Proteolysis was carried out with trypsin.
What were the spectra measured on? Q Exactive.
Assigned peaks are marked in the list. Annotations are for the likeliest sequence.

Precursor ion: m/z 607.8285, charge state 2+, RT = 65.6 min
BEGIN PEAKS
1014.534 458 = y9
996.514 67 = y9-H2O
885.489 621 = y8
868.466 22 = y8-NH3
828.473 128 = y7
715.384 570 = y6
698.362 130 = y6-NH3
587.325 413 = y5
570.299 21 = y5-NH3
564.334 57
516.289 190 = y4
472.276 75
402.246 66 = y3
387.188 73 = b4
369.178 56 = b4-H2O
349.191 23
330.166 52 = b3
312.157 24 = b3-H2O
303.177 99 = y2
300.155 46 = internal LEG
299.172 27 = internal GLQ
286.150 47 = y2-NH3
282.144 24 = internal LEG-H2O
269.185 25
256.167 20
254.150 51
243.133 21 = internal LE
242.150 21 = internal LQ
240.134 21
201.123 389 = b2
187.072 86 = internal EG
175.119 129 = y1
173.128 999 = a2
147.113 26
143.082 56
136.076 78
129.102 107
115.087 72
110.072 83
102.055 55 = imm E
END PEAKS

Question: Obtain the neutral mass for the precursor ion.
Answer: (m/z − 1.00728) × 2 = 1213.642 Da.

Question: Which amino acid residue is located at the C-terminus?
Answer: It is arginine (R).

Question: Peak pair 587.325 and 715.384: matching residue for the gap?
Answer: Observed difference: 128.059. Matching residue: glutamine (Q). Residue mass: 128.059.

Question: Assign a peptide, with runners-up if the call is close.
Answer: SLEGLQANVQR
Probability correct: 0.99